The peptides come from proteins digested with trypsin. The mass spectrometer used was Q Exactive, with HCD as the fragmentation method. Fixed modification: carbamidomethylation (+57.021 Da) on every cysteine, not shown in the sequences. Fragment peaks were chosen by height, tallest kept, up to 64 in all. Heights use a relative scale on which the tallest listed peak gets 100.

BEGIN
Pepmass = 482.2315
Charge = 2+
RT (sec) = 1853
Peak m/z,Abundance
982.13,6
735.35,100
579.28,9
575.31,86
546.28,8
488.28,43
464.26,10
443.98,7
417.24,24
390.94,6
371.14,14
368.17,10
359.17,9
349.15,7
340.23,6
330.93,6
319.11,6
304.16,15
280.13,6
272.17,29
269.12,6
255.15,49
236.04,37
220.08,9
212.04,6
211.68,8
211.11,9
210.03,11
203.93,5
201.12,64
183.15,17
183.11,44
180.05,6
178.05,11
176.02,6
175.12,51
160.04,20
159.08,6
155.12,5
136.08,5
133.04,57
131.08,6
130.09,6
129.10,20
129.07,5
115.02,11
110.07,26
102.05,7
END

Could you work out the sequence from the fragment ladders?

Precursor (2+) at m/z 482.2315: neutral mass 962.448 Da.

For the y series, read from the C-terminus and start from water plus a proton (19.018):
y1 175.12: +156.10 = R
y2 304.16: +129.04 = E
y3 417.24: +113.08 = L/I
y4 488.28: +71.04 = A
y5 575.31: +87.03 = S
y6 735.35: +160.04 = C(+57.02)
From the last y ion to the whole peptide (MH+): 228.11 = a gap consistent with D + L/I, or E + V, or M + P, or N + N

Reading, N- to C-terminus: <228.11>CSALER (unresolved stretches are given as masses). L is written for L/I.

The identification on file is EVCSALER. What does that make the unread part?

- EV: calculated 228.111, observed 228.11
Whole peptide: calculated 962.449 Da, measured 962.448.

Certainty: confident, 99%
Interpreted peaks: y1 +R 175.12, y2 +E 304.16, y3 +L 417.24, y4 +A 488.28, y5 +S 575.31, y6 +C 735.35, y6(2+) 368.17, y6-18(2+) 359.17, b2-18 211.11, b3-18 371.14, a1 102.05, a2 201.12, int. SA-28 131.08, int. SA 159.08, int. CSA 319.11, C(cam) immonium 133.04